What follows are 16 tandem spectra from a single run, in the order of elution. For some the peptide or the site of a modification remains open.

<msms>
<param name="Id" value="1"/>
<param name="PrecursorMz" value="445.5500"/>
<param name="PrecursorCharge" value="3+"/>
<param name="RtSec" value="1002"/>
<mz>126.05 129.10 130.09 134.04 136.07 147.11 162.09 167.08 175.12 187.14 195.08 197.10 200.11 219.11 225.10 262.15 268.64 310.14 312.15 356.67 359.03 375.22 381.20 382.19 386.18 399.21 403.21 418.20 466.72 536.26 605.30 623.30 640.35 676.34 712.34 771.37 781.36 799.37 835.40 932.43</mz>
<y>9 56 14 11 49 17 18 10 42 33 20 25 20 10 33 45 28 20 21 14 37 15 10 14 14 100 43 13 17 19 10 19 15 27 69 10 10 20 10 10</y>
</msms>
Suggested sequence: (+26)-YGRPPDSHHSR
Assignment confidence: 90%
Modifications: an acetaldehyde adduct on the N-terminus | Order not shown by the fragments: Y1-R3, P4-D6
Ion assignments:
| m/z | ion |
|---|---|
| 136.07 | immonium Y |
| 162.09 | a1 |
| 175.12 | y1 |
| 197.10 | internal SH-CO |
| 200.11 | y3²⁺ |
| 219.11 | a2 |
| 225.10 | internal SH |
| 262.15 | y2 |
| 268.64 | y4²⁺ |
| 310.14 | internal PPD |
| 312.15 | y5²⁺ |
| 356.67 | b6²⁺ |
| 375.22 | a3 |
| 381.20 | y3-H2O |
| 382.19 | y3-NH3 |
| 386.18 | b3-NH3 |
| 399.21 | y3 |
| 403.21 | b3 |
| 466.72 | y8²⁺ |
| 536.26 | y4 |
| 623.30 | y5 |
| 712.34 | b6 |
| 771.37 | a7 |
| 781.36 | b7-H2O |
| 799.37 | b7 |
| 932.43 | y8 |

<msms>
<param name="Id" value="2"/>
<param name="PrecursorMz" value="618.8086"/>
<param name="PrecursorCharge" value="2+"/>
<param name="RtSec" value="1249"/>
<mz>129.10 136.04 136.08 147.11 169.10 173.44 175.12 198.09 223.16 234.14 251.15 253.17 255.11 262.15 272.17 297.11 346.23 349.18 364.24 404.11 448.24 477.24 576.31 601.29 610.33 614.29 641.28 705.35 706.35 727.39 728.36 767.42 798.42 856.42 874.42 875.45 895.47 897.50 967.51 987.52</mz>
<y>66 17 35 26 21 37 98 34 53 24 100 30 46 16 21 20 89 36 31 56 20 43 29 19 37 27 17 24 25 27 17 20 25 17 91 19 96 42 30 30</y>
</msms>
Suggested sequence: (+26)-NGGSPALNNNPR
Assignment confidence: 85%
Modifications: an acetaldehyde adduct on the N-terminus | Order not shown by the fragments: N1-G2
Ion assignments:
| m/z | ion |
|---|---|
| 175.12 | y1 |
| 198.09 | b2 |
| 255.11 | b3 |
| 272.17 | y2 |
| 448.24 | y8²⁺ |
| 614.29 | y5 |
| 727.39 | y6 |
| 798.42 | y7 |
| 895.47 | y8 |

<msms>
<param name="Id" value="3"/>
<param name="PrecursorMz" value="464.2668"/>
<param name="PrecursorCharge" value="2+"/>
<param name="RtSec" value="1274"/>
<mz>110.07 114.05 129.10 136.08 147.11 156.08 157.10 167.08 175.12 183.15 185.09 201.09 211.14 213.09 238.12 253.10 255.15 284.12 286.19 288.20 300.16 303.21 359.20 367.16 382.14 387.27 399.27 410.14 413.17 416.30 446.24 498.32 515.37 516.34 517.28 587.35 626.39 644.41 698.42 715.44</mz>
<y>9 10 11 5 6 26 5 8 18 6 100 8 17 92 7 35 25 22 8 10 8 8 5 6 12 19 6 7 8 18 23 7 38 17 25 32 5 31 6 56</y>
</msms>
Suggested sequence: (+26)-ADAEVLRK
Assignment confidence: 85%
Modifications: an acetaldehyde adduct on the N-terminus | Order not shown by the fragments: A1-D2
Ion assignments:
| m/z | ion |
|---|---|
| 129.10 | y1-H2O |
| 147.11 | y1 |
| 185.09 | a2 |
| 201.09 | internal AE |
| 213.09 | b2 |
| 284.12 | b3 |
| 286.19 | y2-NH3 |
| 300.16 | internal AEV |
| 303.21 | y2 |
| 399.27 | y3-NH3 |
| 413.17 | b4 |
| 416.30 | y3 |
| 515.37 | y4 |
| 626.39 | y5-H2O |
| 644.41 | y5 |
| 698.42 | y6-NH3 |
| 715.44 | y6 |

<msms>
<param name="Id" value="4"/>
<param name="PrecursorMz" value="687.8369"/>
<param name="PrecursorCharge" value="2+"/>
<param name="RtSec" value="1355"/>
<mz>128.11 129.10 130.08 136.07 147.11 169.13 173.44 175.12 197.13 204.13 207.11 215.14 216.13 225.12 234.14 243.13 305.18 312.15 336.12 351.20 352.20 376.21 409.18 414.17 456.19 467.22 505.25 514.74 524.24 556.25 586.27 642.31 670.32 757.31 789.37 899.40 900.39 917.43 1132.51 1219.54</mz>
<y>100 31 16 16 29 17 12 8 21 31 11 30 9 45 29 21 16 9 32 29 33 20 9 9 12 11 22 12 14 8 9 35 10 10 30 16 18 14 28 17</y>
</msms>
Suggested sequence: (ac)-LSSQQFHEAASK
Assignment confidence: 90%
Modifications: acetylation on the N-terminus | Elemental formula: C59H91N17O21 | Order not shown by the fragments: S3-Q4
Ion assignments:
| m/z | ion |
|---|---|
| 128.11 | a1 |
| 129.10 | y1-H2O |
| 130.08 | y1-NH3 |
| 147.11 | y1 |
| 215.14 | a2 |
| 216.13 | y2-H2O |
| 225.12 | b2-H2O |
| 234.14 | y2 |
| 243.13 | b2 |
| 305.18 | y3 |
| 312.15 | b3-H2O |
| 376.21 | y4 |
| 409.18 | internal HEAA |
| 414.17 | internal FHE |
| 505.25 | y5 |
| 514.74 | y9-NH3²⁺ |
| 586.27 | b5 |
| 642.31 | y6 |
| 789.37 | y7 |
| 917.43 | y8 |
| 1219.54 | y11 |

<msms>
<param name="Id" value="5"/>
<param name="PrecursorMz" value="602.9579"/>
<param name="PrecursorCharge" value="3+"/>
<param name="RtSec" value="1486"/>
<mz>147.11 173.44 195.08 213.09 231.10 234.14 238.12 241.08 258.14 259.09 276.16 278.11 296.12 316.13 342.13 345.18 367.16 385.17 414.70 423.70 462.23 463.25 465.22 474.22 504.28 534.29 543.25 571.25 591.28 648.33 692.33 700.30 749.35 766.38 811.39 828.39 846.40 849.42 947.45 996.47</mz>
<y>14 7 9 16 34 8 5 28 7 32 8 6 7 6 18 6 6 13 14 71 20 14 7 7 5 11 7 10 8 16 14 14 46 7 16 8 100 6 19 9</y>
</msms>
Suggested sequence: KFVEVM(diox)TEYNATQSK
Assignment confidence: 90%
Modifications: dioxidation on M6 | Elemental formula: C78H123N19O28S | Order not shown by the fragments: K1-E4, V5-M6, T7-E8, T12-Q13
Ion assignments:
| m/z | ion |
|---|---|
| 147.11 | y1 |
| 234.14 | y2 |
| 345.18 | y3-NH3 |
| 463.25 | y4 |
| 504.28 | b4 |
| 534.29 | y5 |
| 648.33 | y6 |
| 749.35 | b6-NH3 |
| 766.38 | b6 |
| 811.39 | y7 |
| 849.42 | b7-H2O |
| 996.47 | b8 |

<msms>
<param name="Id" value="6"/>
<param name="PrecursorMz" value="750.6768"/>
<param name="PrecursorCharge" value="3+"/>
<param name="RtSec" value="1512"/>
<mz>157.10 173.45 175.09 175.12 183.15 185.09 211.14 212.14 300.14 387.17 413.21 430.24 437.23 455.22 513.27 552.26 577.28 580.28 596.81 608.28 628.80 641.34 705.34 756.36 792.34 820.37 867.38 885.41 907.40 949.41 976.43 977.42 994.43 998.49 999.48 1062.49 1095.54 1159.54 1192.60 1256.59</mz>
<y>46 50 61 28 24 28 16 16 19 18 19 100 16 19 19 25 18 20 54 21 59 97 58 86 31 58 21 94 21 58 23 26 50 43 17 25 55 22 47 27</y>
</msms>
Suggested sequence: SPW(ox)SNKYDPPLEDGAM(ox)PSAR
Assignment confidence: 70%
Ion assignments:
| m/z | ion |
|---|---|
| 157.10 | a2 |
| 175.12 | y1 |
| 183.15 | internal PL-CO |
| 185.09 | b2 |
| 211.14 | internal PL |
| 387.17 | b3 |
| 413.21 | y4-NH3 |
| 430.24 | y4 |
| 455.22 | internal PLED |
| 577.28 | y5 |
| 580.28 | y11²⁺ |
| 596.81 | y12-CH4SO²⁺ |
| 628.80 | y12²⁺ |
| 641.34 | y7-CH4SO |
| 705.34 | y7 |
| 756.36 | y8-CH4SO |
| 820.37 | y8 |
| 885.41 | y9-CH4SO |
| 949.41 | y9 |
| 976.43 | b8-H2O |
| 977.42 | b8-H2O 13C |
| 994.43 | b8 |
| 998.49 | y10-CH4SO |
| 1062.49 | y10 |
| 1095.54 | y11-CH4SO |
| 1159.54 | y11 |
| 1192.60 | y12-CH4SO |
| 1256.59 | y12 |

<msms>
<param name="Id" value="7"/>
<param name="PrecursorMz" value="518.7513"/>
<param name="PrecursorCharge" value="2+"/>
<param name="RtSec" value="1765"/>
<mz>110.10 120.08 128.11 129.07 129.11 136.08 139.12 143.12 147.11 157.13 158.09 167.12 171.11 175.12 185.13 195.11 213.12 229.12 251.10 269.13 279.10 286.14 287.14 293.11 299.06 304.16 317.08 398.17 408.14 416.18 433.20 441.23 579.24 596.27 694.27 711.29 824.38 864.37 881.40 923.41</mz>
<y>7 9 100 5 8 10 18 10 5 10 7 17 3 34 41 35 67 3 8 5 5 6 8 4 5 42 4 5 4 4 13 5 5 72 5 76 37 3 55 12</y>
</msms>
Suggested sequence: (ac)-LGLDYEER
Assignment confidence: 90%
Modifications: acetylation on the N-terminus | Elemental formula: C45H69N11O17 | Order not shown by the fragments: none
Ion assignments:
| m/z | ion |
|---|---|
| 128.11 | a1 |
| 136.08 | immonium Y |
| 143.12 | internal GL-CO |
| 158.09 | y1-NH3 |
| 171.11 | internal GL |
| 175.12 | y1 |
| 185.13 | a2 |
| 195.11 | b2-H2O |
| 213.12 | b2 |
| 229.12 | internal LD |
| 251.10 | internal DY-CO |
| 279.10 | internal DY |
| 287.14 | y2-NH3 |
| 293.11 | internal YE |
| 304.16 | y2 |
| 408.14 | internal DYE |
| 416.18 | y3-NH3 |
| 433.20 | y3 |
| 441.23 | b4 |
| 579.24 | y4-NH3 |
| 596.27 | y4 |
| 694.27 | y5-NH3 |
| 711.29 | y5 |
| 824.38 | y6 |
| 864.37 | y7-NH3 |
| 881.40 | y7 |

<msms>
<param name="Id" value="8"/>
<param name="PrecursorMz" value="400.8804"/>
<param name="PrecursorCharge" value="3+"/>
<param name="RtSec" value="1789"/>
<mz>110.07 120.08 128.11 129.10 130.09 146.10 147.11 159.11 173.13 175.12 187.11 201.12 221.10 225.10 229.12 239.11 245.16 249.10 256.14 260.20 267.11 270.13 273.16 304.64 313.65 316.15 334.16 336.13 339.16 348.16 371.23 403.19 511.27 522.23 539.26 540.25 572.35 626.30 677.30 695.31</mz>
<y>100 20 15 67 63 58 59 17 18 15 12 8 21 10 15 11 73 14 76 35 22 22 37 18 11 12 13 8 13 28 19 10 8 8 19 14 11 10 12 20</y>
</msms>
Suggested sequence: (+26)-VFEHSSVELK
Assignment confidence: 85%
Modifications: an acetaldehyde adduct on the N-terminus | Order not shown by the fragments: V1-F2, E3-H4, S6-E8
Ion assignments:
| m/z | ion |
|---|---|
| 110.07 | immonium H |
| 120.08 | immonium F |
| 129.10 | y1-H2O |
| 130.09 | y1-NH3 |
| 147.11 | y1 |
| 159.11 | internal SV-CO |
| 187.11 | internal SV |
| 201.12 | internal VE-CO |
| 225.10 | internal HS |
| 229.12 | internal VE |
| 239.11 | internal EH-CO |
| 245.16 | a2 |
| 249.10 | internal EH-H2O |
| 260.20 | y2 |
| 267.11 | internal EH |
| 270.13 | b4²⁺ |
| 273.16 | b2 |
| 304.64 | b5-H2O²⁺ |
| 313.65 | b5²⁺ |
| 316.15 | internal SVE |
| 348.16 | b6-H2O²⁺ |
| 371.23 | y3-H2O |
| 511.27 | a4 |
| 539.26 | b4 |
| 626.30 | b5 |
| 695.31 | b6-H2O |

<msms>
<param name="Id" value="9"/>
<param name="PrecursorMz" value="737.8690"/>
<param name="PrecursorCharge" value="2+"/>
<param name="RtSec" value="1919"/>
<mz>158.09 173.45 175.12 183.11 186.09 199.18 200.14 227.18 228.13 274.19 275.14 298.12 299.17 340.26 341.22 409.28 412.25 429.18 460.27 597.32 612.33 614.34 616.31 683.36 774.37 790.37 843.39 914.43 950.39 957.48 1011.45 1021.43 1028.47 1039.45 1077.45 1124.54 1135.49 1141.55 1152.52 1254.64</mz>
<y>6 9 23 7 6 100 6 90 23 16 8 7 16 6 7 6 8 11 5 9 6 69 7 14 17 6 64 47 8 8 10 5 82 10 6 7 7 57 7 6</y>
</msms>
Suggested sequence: none found

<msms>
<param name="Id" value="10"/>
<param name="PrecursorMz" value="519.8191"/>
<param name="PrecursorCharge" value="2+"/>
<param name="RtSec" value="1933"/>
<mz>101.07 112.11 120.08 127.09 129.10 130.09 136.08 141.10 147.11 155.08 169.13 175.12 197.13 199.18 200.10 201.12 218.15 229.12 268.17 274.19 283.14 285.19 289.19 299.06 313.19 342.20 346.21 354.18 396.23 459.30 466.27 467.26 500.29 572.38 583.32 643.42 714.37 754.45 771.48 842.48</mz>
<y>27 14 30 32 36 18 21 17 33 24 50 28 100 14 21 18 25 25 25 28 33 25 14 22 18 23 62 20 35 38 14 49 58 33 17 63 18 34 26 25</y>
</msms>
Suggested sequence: (+26)-LGAQALLGAAK
Assignment confidence: 90%
Modifications: an acetaldehyde adduct on the N-terminus | Order not shown by the fragments: L1-G2
Ion assignments:
| m/z | ion |
|---|---|
| 101.07 | immonium Q |
| 112.11 | a1 |
| 129.10 | y1-H2O |
| 130.09 | y1-NH3 |
| 147.11 | y1 |
| 169.13 | a2 |
| 197.13 | b2 |
| 200.10 | internal AQ |
| 201.12 | y2-NH3 |
| 218.15 | y2 |
| 268.17 | b3 |
| 289.19 | y3 |
| 313.19 | internal QAL |
| 346.21 | y4 |
| 396.23 | b4 |
| 459.30 | y5 |
| 467.26 | b5 |
| 572.38 | y6 |
| 643.42 | y7 |
| 754.45 | y8-NH3 |
| 771.48 | y8 |

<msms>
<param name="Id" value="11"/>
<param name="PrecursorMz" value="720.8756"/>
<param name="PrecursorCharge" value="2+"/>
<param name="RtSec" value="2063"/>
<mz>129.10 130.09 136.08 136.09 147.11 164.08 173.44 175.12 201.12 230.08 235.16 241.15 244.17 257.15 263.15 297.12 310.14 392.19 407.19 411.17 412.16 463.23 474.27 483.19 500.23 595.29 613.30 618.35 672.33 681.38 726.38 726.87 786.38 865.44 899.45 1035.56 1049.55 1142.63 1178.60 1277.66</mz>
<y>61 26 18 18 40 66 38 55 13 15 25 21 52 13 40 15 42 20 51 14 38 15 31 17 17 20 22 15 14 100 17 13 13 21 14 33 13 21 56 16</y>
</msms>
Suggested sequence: (+26)-HVEAIYIDIADR
Assignment confidence: 75%
Ion assignments:
| m/z | ion |
|---|---|
| 136.08 | immonium Y |
| 136.09 | a1 |
| 164.08 | b1 |
| 175.12 | y1 |
| 235.16 | a2 |
| 263.15 | b2 |
| 392.19 | b3 |
| 463.23 | b4 |
| 474.27 | y4 |
| 865.44 | y7 |
| 1049.55 | y9 |
| 1178.60 | y10 |
| 1277.66 | y11 |

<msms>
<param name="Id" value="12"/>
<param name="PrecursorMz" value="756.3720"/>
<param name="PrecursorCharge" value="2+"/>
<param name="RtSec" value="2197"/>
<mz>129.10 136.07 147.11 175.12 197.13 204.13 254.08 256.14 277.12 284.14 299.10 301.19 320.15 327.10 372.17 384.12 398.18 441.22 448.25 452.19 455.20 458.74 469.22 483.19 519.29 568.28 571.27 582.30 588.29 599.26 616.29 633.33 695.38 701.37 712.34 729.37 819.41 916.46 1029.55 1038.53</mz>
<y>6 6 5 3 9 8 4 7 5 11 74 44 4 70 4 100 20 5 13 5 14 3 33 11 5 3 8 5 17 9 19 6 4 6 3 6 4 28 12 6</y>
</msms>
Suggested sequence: M(diox)YGVLPWNAFPGK
Assignment confidence: 85%
Modifications: dioxidation on M1 | Elemental formula: C72H102N16O18S | Order not shown by the fragments: M1-Y2
Ion assignments:
| m/z | ion |
|---|---|
| 129.10 | y1-H2O |
| 136.07 | immonium Y |
| 147.11 | y1 |
| 204.13 | y2 |
| 256.14 | internal PW-CO |
| 284.14 | internal PW |
| 299.10 | a2 |
| 301.19 | y3 |
| 327.10 | b2 |
| 384.12 | b3 |
| 398.18 | internal PWN |
| 448.25 | y4 |
| 455.20 | a4 |
| 458.74 | y8²⁺ |
| 469.22 | internal PWNA |
| 483.19 | b4 |
| 519.29 | y5 |
| 616.29 | internal PWNAF |
| 633.33 | y6 |
| 819.41 | y7 |
| 916.46 | y8 |
| 1029.55 | y9 |

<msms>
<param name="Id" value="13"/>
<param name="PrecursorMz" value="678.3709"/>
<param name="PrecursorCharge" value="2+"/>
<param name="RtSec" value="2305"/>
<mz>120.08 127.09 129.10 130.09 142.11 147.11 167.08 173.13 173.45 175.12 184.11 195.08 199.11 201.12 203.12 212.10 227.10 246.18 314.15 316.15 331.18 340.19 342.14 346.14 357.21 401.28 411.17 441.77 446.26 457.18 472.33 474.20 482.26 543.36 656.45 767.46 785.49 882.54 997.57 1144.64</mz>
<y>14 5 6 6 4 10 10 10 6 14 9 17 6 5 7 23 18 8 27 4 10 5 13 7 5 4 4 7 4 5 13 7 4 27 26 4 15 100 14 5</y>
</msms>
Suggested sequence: (+26)-QGFDPEIAALIR
Assignment confidence: 70%
Ion assignments:
| m/z | ion |
|---|---|
| 120.08 | immonium F |
| 127.09 | a1 |
| 175.12 | y1 |
| 184.11 | a2 |
| 195.08 | b2-NH3 |
| 199.11 | internal PE-CO |
| 212.10 | b2 |
| 227.10 | internal PE |
| 331.18 | a3 |
| 340.19 | internal PEI |
| 401.28 | y3 |
| 441.77 | y8²⁺ |
| 457.18 | b4-NH3 |
| 472.33 | y4 |
| 474.20 | b4 |
| 482.26 | internal PEIAA |
| 543.36 | y5 |
| 656.45 | y6 |
| 785.49 | y7 |
| 882.54 | y8 |
| 997.57 | y9 |
| 1144.64 | y10 |

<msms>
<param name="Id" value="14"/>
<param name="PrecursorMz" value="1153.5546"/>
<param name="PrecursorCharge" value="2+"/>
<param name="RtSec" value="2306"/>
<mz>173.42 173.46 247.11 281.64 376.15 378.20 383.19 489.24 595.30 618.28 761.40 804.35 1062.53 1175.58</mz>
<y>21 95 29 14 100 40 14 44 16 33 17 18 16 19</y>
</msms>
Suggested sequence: (+26)-YGELEEGIDVLDADGNLVGSSK
Assignment confidence: 40%
Ion assignments:
| m/z | ion |
|---|---|
| 247.11 | b2 |
| 376.15 | b3 |
| 378.20 | y4 |
| 489.24 | b4 |
| 618.28 | b5 |
| 804.35 | b7 |
| 1062.53 | y11 |
| 1175.58 | y12 |

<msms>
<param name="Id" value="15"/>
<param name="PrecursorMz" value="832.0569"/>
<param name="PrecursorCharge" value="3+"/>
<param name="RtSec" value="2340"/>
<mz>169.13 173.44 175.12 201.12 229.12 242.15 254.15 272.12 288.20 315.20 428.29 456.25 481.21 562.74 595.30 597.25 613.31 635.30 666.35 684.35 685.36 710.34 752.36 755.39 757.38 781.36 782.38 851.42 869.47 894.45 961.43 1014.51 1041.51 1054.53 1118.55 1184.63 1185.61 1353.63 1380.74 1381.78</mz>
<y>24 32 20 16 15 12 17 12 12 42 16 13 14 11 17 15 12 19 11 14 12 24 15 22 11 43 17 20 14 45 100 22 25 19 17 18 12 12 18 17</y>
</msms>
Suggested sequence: (+26)-DNFHGLAIFLDTYPNDETTER
Assignment confidence: 30%
Ion assignments:
| m/z | ion |
|---|---|
| 175.12 | y1 |
| 242.15 | internal GLA |
| 481.21 | y8²⁺ |
| 562.74 | y9²⁺ |
| 597.25 | b5 |
| 635.30 | y5 |
| 781.36 | b7 |
| 894.45 | b8 |
| 961.43 | y8 |
| 1041.51 | b9 |
| 1353.63 | b12-NH3 |

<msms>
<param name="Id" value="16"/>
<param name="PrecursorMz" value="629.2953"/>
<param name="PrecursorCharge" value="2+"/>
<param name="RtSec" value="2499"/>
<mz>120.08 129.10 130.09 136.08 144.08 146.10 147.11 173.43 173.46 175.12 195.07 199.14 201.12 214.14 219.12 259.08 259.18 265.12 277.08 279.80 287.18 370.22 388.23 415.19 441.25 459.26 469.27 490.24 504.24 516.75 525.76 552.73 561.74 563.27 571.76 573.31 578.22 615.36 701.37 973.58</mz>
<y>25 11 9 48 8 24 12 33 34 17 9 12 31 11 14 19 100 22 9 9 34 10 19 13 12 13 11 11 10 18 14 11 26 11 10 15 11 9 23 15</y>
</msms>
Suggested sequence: (+26)-FITANQYEM(ox)V
Assignment confidence: 90%
Modifications: an acetaldehyde adduct on the N-terminus and oxidation on M9 | Order not shown by the fragments: F1-I2, Y7-E8, M9-V10
Ion assignments:
| m/z | ion |
|---|---|
| 120.08 | immonium F |
| 136.08 | immonium Y |
| 146.10 | a1 |
| 201.12 | y2-CH4SO |
| 259.18 | a2 |
| 265.12 | y2 |
| 287.18 | b2 |
| 370.22 | b3-H2O |
| 388.23 | b3 |
| 441.25 | b4-H2O |
| 459.26 | b4 |
| 573.31 | b5 |
| 701.37 | b6 |

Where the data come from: Source organism: Mus musculus. The study tests whether a peripheral nerve crush injury triggers dystonia-like movement in mice carrying the DYT-TOR1A knock-in mutation, compared with wild-type mice. Cortex, striatum and cerebellum from injured and naive animals were profiled by proteomics as part of a multi-omic analysis. Recorded for this sample: material: cerebral cortex; treatment: naive (no nerve injury); fraction: 5. The protease here was trypsin. Acquisition: HCD on Orbitrap Fusion.